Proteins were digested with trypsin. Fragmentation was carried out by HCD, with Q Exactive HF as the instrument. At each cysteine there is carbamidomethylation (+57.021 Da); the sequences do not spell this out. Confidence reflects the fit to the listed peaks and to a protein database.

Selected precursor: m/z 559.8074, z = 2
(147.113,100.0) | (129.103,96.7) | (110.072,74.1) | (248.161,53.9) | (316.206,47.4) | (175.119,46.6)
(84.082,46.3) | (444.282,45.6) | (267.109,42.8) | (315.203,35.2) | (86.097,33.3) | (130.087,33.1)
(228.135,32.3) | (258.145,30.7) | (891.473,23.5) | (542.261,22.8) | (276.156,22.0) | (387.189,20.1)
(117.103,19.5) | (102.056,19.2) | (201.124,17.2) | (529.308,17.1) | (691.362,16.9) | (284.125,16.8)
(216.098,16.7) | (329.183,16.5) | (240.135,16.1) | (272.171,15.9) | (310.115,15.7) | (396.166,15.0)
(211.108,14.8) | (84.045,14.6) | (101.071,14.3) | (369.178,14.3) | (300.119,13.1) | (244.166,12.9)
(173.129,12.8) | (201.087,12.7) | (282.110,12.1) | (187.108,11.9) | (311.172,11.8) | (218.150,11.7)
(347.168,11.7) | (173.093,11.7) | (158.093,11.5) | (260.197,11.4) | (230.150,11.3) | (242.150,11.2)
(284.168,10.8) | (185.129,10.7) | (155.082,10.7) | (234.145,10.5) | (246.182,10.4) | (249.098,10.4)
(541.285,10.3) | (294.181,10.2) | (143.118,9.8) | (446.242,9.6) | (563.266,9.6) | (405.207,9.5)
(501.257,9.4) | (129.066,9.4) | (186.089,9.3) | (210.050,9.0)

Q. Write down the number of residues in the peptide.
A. It has 10 residues.

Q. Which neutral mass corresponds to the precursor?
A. Result 1117.600 Da; calc: (m/z − 1.00728) × 2.

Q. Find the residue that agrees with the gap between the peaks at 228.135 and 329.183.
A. The residue mass of threonine (T) is 101.048, which matches the gap of 101.048.

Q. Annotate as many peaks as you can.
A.
* 147.113 = y1
* 248.161 = y2
* 563.266 = y5
* 691.362 = y6
* 891.473 = y8
* 446.242 = y8++
* 228.135 = b2
* 329.183 = b3
* 129.103 = y1-H2O
* 130.087 = y1-NH3
* 230.150 = y2-H2O
* 211.108 = b2-NH3
* 311.172 = b3-H2O
* 84.045 = imm E-H2O
* 84.082 = imm K-NH3
* 101.071 = imm Q
* 102.056 = imm E

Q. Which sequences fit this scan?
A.
1. VQTVKAEDTK, probability 99%